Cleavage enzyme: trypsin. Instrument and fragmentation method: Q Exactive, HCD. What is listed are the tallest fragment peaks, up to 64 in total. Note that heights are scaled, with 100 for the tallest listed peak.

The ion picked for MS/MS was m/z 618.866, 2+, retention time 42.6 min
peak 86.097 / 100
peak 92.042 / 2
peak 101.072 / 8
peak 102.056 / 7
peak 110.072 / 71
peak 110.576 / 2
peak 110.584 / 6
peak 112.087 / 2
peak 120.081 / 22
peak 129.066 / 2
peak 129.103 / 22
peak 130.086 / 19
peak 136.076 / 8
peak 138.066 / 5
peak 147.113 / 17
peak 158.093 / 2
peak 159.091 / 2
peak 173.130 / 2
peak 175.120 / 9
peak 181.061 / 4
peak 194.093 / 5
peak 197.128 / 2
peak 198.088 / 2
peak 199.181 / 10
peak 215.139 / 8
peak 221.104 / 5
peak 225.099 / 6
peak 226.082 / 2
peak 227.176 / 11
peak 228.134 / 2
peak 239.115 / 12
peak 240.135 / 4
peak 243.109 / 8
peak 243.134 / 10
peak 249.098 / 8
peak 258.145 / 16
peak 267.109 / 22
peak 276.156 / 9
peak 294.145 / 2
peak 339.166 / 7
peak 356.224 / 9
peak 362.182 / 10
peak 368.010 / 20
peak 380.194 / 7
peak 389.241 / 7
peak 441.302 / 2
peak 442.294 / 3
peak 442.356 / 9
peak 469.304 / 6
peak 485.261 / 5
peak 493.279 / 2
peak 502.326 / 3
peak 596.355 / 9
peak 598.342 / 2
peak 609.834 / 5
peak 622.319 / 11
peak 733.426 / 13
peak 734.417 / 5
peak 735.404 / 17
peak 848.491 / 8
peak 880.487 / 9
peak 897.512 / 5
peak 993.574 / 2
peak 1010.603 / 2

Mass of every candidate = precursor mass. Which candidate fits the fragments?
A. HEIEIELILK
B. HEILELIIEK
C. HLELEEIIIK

Answer: B (HEILELIIEK).

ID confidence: secure, 99%
Labelled peaks: {"86.10": "imm L/I", "102.06": "imm E", "110.07": "imm H", "129.10": "y1-H2O", "130.09": "y1-NH3", "147.11": "y1", "199.18": "int. IL-CO", "215.14": "int. EI-CO", "227.18": "int. IL", "239.12": "a2", "243.13": "int. EI", "249.10": "b2-H2O", "258.15": "y2-H2O", "267.11": "b2", "276.16": "y2", "362.18": "b3-H2O", "380.19": "b3", "389.24": "y3", "469.30": "int. ILEL", "485.26": "int. EILE", "493.28": "b4", "502.33": "y4", "622.32": "b5", "735.40": "b6", "848.49": "b7"}